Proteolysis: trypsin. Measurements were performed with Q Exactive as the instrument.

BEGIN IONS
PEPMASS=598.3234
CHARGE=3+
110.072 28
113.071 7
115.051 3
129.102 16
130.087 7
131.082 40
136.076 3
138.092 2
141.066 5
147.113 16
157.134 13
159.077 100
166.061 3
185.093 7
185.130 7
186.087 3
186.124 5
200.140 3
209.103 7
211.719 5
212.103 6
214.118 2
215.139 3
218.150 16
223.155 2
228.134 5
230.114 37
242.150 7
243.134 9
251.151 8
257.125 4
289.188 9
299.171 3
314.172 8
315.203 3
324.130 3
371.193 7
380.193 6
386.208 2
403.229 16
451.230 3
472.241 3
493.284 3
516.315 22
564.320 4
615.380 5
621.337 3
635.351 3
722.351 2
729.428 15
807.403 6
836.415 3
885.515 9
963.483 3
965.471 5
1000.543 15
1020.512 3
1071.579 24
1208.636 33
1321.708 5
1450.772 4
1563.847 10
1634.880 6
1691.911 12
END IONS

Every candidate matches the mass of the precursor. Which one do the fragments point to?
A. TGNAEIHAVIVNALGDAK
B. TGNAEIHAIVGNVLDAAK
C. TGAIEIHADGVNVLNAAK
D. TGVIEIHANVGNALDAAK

Best fit: C
Looking at matched b and y ions, we get 5 for A, 6 for B, 19 for C and 6 for D.

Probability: 99%
Labelled peaks:
110.072  imm(H)
129.102  y1-H2O
130.087  y1-NH3
131.082  a2
141.066  b2-H2O
147.113  y1
157.134  internal-AI-CO
159.077  b2
185.130  internal-AI
186.087  internal-NA
186.124  internal-VN-CO
200.140  y2-H2O
209.103  internal-HA
212.103  b3-H2O
214.118  internal-VN
215.139  internal-IE-CO
218.150  y2
223.155  internal-IH-CO
228.134  internal-LN
230.114  b3
242.150  internal-GAI
243.134  internal-IE
251.151  internal-IH
257.125  internal-NAA
289.188  y3
299.171  internal-LNA
314.172  internal-AIE
324.130  internal-HAD
371.193  internal-GAIE
380.193  internal-EIH
386.208  y4-NH3
403.229  y4
451.230  internal-EIHA
472.241  b5
516.315  y5
615.380  y6
729.428  y7
885.515  y9
965.471  b10
1000.543  y10
1071.579  y11
1208.636  y12
1450.772  y14
1563.847  y15
1634.880  y16
1691.911  y17